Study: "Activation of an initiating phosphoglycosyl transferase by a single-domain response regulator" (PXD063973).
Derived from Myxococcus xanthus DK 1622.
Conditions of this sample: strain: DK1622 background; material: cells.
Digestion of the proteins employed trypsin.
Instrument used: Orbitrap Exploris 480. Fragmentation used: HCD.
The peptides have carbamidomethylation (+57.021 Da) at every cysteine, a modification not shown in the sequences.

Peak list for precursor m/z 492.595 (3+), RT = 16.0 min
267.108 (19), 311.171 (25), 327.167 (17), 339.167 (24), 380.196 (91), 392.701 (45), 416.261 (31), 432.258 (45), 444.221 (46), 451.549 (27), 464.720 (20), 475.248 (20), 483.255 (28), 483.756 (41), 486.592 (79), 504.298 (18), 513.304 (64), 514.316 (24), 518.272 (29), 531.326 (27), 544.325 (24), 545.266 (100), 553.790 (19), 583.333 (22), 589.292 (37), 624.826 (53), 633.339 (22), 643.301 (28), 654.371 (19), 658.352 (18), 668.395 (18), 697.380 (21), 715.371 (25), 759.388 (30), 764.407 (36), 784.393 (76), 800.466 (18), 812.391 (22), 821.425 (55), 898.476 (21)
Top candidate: QVAAAHTEHVLGSR (confidence 0.99)
Mods: none
Chemical formula: C62H102N22O20
Monoisotopic mass: 1474.7641 Da
Intensity explained: 21%
Backbone bonds with an ion: 6 of 13
Organism: Myxococcus xanthus
Cleavage: one end was not made by the enzyme
Assignments:
* 432.258 = y4
* 464.720 = b9-NH3 2+
* 486.592 = precursor-H2O 3+
* 518.272 = y9 2+
* 531.326 = y5
* 553.790 = y10 2+
* 624.826 = y12 2+
* 898.476 = y8